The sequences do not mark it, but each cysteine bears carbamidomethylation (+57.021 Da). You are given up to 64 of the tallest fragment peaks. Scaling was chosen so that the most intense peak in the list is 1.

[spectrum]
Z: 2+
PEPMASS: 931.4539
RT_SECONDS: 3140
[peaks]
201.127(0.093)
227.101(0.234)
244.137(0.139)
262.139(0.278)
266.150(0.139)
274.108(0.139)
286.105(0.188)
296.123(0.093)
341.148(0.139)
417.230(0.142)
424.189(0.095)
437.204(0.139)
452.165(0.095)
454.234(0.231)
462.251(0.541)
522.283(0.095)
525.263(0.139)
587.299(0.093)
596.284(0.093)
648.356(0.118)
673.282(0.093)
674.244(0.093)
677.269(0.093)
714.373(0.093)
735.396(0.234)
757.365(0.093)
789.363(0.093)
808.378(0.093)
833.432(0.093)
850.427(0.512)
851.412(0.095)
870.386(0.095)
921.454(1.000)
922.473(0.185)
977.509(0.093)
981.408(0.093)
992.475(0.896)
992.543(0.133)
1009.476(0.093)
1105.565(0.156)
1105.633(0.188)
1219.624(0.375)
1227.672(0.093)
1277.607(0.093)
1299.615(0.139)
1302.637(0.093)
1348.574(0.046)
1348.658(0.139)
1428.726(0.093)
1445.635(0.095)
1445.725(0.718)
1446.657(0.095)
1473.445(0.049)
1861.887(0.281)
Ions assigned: 201.13 is b2+, 227.10 is internal PE, 262.14 is y2+, 341.15 is internal PEN, 462.25 is y4+, 525.26 is internal PENLA, 648.36 is y6+, 735.40 is y7+, 850.43 is y8+, 921.45 is y9+, 992.48 is y10+, 1105.57 is y11+, 1219.62 is y12+, 1348.66 is y13+, 1445.73 is y14+
Sequences that fit:
* LSTDPENLAADSSVSLDK: very strong
Calculated mass: 1860.8953 Da
Matched intensity: 55%
Protein's organism: Oncorhynchus mykiss
Stretches of unproven order: L1-S2, T3-D4, S13-V14, S15-L16, D17-K18

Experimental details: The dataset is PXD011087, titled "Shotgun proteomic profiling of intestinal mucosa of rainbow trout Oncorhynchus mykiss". The sample was sourced from Oncorhynchus mykiss. Recorded for this sample: material: posterior intestinal mucosa; treatment: Yersinia ruckeri biotype 2 (A7959-11) bath exposure; time: 3 days post exposure; extract: FASP tryptic digest. Peptides were produced with trypsin as the protease. What were the spectra measured on? TripleTOF 5600.